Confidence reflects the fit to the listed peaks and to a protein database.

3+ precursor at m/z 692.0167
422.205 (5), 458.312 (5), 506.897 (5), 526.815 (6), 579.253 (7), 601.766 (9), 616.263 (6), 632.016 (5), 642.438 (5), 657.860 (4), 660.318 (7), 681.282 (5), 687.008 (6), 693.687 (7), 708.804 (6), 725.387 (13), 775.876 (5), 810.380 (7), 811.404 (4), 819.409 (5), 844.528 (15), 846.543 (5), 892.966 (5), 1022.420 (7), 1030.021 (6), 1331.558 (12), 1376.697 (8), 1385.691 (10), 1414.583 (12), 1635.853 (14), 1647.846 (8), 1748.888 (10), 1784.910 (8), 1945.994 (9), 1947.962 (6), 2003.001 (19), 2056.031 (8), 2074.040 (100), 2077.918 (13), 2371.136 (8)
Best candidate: AGYFWHMEHATTALLLGR
Confidence: secure
PTMs: none
Chemical formula: C96H140N26O24S
Theoretical neutral mass: 2073.0255 Da
Precursor mass error: +1.4 ppm
Explained intensity: 54%
Bond coverage: 9 of 17
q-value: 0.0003
Precursor neutral mass: 2073.028 Da
Identified fragments: y4+ at 458.31 | y10++ at 526.82 | y6+ at 642.44 | y13++ at 725.39 | y8+ at 844.53 | b8+ at 1022.42 | b11+ at 1331.56 | b12-H2O+ at 1414.58 | y14+ at 1635.85 | y16+ at 1945.99 | y17+ at 2003.00 | p+ at 2074.04

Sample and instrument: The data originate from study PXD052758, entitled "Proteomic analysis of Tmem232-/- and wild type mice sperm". The sample comes from Mus musculus. Sample conditions: material: sperm from caudal epididymis; time: 8 weeks old; multiplexed genotypes: Tmem232 knockout and wild type. Digestion of the proteins employed trypsin. Spectra were acquired on timsTOF Pro. Processing: isotope clusters collapsed and converted to charge 1; other peaks left as measured.